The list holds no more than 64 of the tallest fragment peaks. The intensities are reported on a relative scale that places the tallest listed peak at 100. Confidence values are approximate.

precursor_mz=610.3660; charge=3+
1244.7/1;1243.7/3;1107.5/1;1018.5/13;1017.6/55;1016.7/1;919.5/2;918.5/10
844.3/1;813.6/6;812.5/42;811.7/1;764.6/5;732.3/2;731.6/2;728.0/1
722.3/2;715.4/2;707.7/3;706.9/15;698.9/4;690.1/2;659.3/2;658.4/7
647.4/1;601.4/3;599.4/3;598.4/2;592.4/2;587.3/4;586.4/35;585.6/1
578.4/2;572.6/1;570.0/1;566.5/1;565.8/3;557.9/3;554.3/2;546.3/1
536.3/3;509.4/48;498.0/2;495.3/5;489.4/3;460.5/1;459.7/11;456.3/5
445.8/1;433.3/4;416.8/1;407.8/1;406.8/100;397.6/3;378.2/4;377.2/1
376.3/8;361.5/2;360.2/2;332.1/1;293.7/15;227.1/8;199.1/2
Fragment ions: 376.3 [y1 +K[+229.1629]] | 489.4 [y2 +I] | 586.4 [y3 +P] | 293.7 [y3^2+] | 812.5 [y5 +PE] | 406.8 [y5^2+] | 456.3 [y6^2+ +V] | 658.4 [b4] | 378.2 [b5^2+ +P] | 918.5 [b6 +Y] | 459.7 [b6^2+] | 1017.6 [b7 +V] | 509.4 [b7^2+] | 557.9 [b8^2+ +P] | 1243.7 [b9 +E] | 377.2 [y1 13C] | 587.3 [y3 13C] | 659.3 [b4 13C] | 813.6 [y5 13C] | 919.5 [b6 13C] | 1018.5 [b7 13C] | 1244.7 [b9 13C]
Proposed sequence: [+229.1629]-VDTLPYVPEPIK[+229.1629]
Match confidence: 99%
Mods: a TMT 6/10/11-plex tag on the N-terminus and a TMT 6/10/11-plex tag on K12 | Calculated mass: 1828.0752 Da | Mass error: +0.5 ppm | Matched intensity: 79% | Bonds covered: 8 of 11 | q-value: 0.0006 | Protein: Protein ELYS (AHCTF1, Q8WYP5) | Protein's organism: Homo sapiens

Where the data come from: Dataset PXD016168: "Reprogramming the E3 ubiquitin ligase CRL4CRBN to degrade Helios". The material is from Homo sapiens. Recorded for this sample: run type: fraction series; strain: Jurkat; material: cells; health: T-cell acute lymphoblastic leukemia cell line; time: 4 hours; tmt channels: vehicle (DMSO) x3, ALV1 1 µM, ALV2 1 µM; fraction: 5. The sample was digested using trypsin. Recorded with CID fragmentation (instrument: Orbitrap Fusion Lumos). The fragment scans are low resolution (about ±0.5 m/z).